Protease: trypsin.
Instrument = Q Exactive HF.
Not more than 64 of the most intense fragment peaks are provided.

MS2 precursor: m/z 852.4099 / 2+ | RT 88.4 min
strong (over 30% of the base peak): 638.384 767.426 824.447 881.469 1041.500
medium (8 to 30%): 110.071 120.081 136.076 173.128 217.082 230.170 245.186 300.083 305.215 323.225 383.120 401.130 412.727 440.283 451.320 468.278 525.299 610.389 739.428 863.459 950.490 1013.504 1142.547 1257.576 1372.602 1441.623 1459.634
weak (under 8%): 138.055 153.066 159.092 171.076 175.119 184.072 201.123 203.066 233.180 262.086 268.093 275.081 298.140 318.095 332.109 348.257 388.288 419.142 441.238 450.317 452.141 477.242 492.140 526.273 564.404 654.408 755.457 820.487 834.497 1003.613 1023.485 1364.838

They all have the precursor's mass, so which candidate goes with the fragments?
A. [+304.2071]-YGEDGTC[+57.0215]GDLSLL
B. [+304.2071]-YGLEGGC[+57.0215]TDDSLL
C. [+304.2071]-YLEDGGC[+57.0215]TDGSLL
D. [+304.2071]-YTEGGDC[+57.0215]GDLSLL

[+304.2071]-YGLEGGC[+57.0215]TDDSLL, choice B. Matches (b and y ions) = 5 for A, 12 for B, 4 for C and 4 for D.

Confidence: 99%
Fragment annotation: 136.08 Y immonium, 173.13 internal SL-CO, 201.12 internal SL, 203.07 internal DS, 217.08 internal TD, 245.19 y2, 262.09 internal C[+57.0215]T, 275.08 internal GGC[+57.0215], 300.08 internal DDS-H2O, 305.22 tag ion, 318.10 internal DDS, 332.11 internal TDD, 419.14 internal TDDS, 440.28 a1, 468.28 b1, 492.14 internal C[+57.0215]TDD, 525.30 b2, 610.39 a3, 638.38 b3, 739.43 a4, 767.43 b4, 824.45 b5, 863.46 b6-H2O, 881.47 b6, 1013.50 a7, 1023.49 b7-H2O, 1041.50 b7, 1142.55 b8, 1257.58 b9, 1372.60 b10, 1441.62 b11-H2O, 1459.63 b11